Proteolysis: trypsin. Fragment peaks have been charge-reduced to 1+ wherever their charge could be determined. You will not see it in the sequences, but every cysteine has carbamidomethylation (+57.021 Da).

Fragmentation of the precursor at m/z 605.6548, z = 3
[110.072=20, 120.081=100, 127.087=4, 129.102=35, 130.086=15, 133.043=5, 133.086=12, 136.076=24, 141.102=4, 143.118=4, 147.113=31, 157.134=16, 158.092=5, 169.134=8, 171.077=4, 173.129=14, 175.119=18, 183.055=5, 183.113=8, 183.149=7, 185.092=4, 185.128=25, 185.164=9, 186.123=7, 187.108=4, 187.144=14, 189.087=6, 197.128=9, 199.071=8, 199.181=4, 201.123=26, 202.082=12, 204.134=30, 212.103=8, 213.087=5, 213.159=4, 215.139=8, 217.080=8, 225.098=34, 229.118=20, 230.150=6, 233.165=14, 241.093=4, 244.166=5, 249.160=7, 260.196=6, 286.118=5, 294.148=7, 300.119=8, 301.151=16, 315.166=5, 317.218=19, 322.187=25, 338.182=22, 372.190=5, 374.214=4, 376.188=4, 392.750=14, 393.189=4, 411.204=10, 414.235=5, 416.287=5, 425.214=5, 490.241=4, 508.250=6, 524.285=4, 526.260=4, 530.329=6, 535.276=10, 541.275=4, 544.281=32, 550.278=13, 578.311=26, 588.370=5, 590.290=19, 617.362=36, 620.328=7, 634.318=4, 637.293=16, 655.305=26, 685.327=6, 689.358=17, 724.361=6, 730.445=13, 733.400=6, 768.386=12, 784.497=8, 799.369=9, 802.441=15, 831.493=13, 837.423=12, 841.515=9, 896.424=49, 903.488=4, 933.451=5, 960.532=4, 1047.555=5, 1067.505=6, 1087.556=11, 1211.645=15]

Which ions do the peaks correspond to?
m/z 147.113: y1+
m/z 204.134: y2+
m/z 317.218: y3+
m/z 416.287: y4+
m/z 530.329: y5+
m/z 617.362: y6+
m/z 730.445: y7+
m/z 831.493: y8+
m/z 960.532: y9+
m/z 524.285: y10++
m/z 225.098: b2+
m/z 338.182: b3+
m/z 425.214: b4+
m/z 526.260: b5+
m/z 655.305: b6+
m/z 768.386: b7+
m/z 129.102: y1-H2O+
m/z 130.086: y1-NH3+
m/z 186.123: y2-H2O+
m/z 187.108: y2-NH3+
m/z 508.250: b5-H2O+
m/z 637.293: b6-H2O+
m/z 1067.505: b10-H2O+
m/z 301.151: int SNV
m/z 315.166: int ISN
m/z 414.235: int ISNV
m/z 110.072: imm. H

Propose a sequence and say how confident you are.
SHISTELSETISNVLGK
Chance of being right: 99%

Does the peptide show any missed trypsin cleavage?
None were missed.